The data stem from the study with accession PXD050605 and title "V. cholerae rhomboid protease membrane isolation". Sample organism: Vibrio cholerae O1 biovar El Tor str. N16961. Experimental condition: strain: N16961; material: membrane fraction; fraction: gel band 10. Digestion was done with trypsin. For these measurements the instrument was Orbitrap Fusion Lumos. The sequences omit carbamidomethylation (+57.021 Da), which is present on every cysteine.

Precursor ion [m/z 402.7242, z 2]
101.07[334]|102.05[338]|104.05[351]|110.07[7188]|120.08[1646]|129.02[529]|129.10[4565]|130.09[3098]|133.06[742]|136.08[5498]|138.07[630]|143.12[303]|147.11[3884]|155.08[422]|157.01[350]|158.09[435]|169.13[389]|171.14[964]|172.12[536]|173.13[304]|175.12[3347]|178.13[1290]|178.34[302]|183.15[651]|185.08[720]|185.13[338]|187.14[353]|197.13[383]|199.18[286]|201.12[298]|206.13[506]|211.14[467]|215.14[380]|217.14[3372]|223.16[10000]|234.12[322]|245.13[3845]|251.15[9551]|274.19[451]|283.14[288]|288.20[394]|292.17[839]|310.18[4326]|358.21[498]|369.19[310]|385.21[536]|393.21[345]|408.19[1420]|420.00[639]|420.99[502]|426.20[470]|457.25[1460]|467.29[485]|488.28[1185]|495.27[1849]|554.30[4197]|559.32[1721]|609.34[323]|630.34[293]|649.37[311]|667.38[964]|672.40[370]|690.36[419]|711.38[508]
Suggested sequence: HLFPPPP, 0.70
Matched peaks: 110.07 is immonium H, 120.08 is immonium F, 217.14 is int(FP-CO), 223.16 is a2, 245.13 is int(FP), 251.15 is b2, 292.17 is y3-H2O, 310.18 is y3, 358.21 is int(LFP), 495.27 is b4, 554.30 is y5, 667.38 is y6